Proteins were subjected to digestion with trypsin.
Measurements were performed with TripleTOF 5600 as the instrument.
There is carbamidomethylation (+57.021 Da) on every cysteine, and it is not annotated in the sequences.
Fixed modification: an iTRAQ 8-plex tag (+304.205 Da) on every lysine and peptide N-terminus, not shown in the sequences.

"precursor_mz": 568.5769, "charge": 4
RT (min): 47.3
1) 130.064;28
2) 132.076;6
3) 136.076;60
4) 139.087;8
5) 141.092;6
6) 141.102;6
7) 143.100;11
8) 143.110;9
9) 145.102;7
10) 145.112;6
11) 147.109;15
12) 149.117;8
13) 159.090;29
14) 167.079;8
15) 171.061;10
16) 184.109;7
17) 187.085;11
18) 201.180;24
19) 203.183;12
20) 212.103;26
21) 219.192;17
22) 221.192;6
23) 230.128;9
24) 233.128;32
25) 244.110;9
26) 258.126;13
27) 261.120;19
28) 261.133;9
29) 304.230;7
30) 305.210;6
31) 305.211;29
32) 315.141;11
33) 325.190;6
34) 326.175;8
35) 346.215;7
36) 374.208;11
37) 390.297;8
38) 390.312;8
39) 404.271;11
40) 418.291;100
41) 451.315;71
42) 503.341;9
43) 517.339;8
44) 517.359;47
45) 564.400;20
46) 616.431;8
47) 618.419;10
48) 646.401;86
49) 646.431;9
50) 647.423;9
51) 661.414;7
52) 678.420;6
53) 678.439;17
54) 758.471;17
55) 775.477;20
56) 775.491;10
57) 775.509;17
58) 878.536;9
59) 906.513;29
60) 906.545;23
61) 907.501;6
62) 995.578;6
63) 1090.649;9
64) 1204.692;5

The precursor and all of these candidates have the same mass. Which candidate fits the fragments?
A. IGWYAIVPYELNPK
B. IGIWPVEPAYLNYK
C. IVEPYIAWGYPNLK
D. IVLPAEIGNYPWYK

It is C, IVEPYIAWGYPNLK. Count of matched b and y ions: 4 for A, 2 for B, 10 for C and 3 for D.

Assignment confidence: 99%
Fragment matches: y1 at 451.315, y2 at 564.400, y3 at 678.439, y4 at 775.491, y6 at 995.578, b1 at 418.291, b2 at 517.359, b3 at 646.401, b5 at 906.513, b7 at 1090.649, y3-NH3 at 661.414, y4-NH3 at 758.471, a1 at 390.297, a3 at 618.419, int(PN) at 212.103, int(PY-CO) at 233.128, int(PY) at 261.120, int(AWG) at 315.141, imm Y at 136.076, imm W at 159.090, tag ion at 305.210